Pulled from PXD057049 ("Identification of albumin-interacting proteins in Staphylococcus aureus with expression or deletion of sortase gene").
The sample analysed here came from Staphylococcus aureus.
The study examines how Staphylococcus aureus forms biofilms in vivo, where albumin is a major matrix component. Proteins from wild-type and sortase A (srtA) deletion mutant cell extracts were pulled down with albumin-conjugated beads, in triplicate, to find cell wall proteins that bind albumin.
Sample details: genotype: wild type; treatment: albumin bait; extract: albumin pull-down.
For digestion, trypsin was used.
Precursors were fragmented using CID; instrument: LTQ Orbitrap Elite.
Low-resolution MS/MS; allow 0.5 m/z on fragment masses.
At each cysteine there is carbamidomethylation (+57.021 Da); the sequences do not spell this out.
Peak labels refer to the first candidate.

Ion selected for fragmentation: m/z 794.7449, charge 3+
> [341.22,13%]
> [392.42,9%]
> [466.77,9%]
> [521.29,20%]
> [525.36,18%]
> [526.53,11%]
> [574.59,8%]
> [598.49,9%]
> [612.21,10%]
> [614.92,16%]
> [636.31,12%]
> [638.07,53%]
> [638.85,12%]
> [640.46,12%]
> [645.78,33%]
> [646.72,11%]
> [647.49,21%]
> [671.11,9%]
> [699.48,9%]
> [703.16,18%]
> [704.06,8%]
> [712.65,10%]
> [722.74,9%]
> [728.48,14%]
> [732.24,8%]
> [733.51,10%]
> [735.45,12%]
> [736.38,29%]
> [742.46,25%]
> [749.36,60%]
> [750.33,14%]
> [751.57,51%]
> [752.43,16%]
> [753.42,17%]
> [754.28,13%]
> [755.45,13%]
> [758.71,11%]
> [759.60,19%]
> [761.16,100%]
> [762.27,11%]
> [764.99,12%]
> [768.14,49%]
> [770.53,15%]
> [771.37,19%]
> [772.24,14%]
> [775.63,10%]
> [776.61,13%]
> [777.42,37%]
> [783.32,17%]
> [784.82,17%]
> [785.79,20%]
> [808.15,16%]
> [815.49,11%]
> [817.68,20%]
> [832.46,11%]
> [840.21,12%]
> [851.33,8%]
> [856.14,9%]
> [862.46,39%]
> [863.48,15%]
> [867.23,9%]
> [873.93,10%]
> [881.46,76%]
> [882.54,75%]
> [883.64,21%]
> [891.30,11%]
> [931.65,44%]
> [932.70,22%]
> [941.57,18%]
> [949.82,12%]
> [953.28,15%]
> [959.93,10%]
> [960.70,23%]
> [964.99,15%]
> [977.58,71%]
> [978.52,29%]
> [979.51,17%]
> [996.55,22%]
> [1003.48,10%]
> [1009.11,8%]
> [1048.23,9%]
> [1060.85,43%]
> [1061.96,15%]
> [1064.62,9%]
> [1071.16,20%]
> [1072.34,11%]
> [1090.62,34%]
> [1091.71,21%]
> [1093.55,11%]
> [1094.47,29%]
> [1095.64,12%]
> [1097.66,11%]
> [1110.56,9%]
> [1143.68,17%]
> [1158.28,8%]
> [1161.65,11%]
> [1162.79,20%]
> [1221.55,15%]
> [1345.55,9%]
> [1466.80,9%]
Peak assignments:
  761.16 b13 2+
  881.46 b7 or y16 2+
  977.58 y9
  749.36 y7
  638.07 b11-H2O 2+
  751.57 y14 2+
  931.65 b16 2+
  1060.85 y19 2+
  862.46 y8
  1090.62 y10
  645.78 y12 2+
  1091.71 y10 isotope
  817.68 b14 2+
  521.29 y5
  808.15 y15 2+
  1221.55 b10
  636.31 y6
  1093.55 b9
  1161.65 y11
  873.93 b15 2+
  732.24 y7-NH3
Putative IDs:
- YVSDRFLPDKAIDLIDEASSK, secure
Elemental formula: C106H168N26O36
Calculated mass: 2381.2115 Da
Explained intensity: 38%
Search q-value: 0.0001
From protein: ATP-dependent Clp protease ATP-binding subunit ClpC (clpC, Q99W78)
Measured neutral mass: 2381.213 Da